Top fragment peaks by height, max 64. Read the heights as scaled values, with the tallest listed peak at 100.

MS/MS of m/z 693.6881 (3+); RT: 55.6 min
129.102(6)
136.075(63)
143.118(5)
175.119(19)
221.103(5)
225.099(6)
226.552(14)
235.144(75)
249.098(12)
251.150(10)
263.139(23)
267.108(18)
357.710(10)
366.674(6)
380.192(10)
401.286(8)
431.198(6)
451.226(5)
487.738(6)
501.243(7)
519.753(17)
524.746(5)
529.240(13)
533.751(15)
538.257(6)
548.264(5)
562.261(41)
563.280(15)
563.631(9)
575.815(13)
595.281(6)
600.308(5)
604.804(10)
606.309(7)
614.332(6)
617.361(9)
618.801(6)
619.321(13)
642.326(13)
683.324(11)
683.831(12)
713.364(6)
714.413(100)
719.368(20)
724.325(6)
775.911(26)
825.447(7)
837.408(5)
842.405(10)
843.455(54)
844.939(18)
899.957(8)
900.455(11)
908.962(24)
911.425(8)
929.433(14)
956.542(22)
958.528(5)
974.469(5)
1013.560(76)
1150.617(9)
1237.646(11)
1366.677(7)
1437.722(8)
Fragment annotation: y(1) 175.119; y(3) 401.286; y(5) 617.361; y(6) 714.413; y(6)++ 357.710; y(7) 843.455; y(8) 956.542; y(9) 1013.560; y(10) 1150.617; y(10)++ 575.815; y(11) 1237.646; y(13) 1437.722; y(13)++ 719.368; y(14)++ 775.911; y(16)++ 908.962; y(16)+++ 606.309; b(2) 263.139; b(4) 529.240; b(5) 642.326; b(6) 713.364; b(7) 842.405; b(8) 929.433; b(9)++ 533.751; b(10)++ 562.261; b(11)++ 618.801; b(12)++ 683.324; y(7)-H2O 825.447; y(16)-H2O++ 899.957; y(16)-NH3++ 900.455; b(8)-H2O 911.425; b(9)-H2O++ 524.746; a(2) 235.144; a(4) 501.243; a(5) 614.332; internal SH 225.099; internal EH-H2O 249.098; internal HL 251.150; internal EH 267.108; internal EHL 380.192; internal EHLA 451.226; imm Y 136.075; b(12)++ M+1 683.831
First choice: YVEHLAESHGIEPSELLR - 99%
Mods: none | Monoisotopic mass: 2078.0433 Da | Intensity explained: 82% | Bond coverage: 13 of 17 | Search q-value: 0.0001 | From protein: Oligopeptide/dipeptide ABC transporter, ATP-binding protein (Ferpe_0406, H9UAK3) | Position in protein: 118-135 | Species: Fervidobacterium pennivorans | Measured neutral mass: 2078.042 Da | Order taken from the database: Y1-V2, E3-H4, S14-E15

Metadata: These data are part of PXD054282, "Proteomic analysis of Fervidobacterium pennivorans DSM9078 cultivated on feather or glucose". The sample is from Fervidobacterium pennivorans DSM 9078. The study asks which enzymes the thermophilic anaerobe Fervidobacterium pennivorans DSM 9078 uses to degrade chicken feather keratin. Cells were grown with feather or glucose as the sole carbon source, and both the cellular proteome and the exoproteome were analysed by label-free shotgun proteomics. Experimental condition: strain: DSM 9078; genome: CP003260. The peptides result from digestion with trypsin. Spectra from Orbitrap Exploris 480.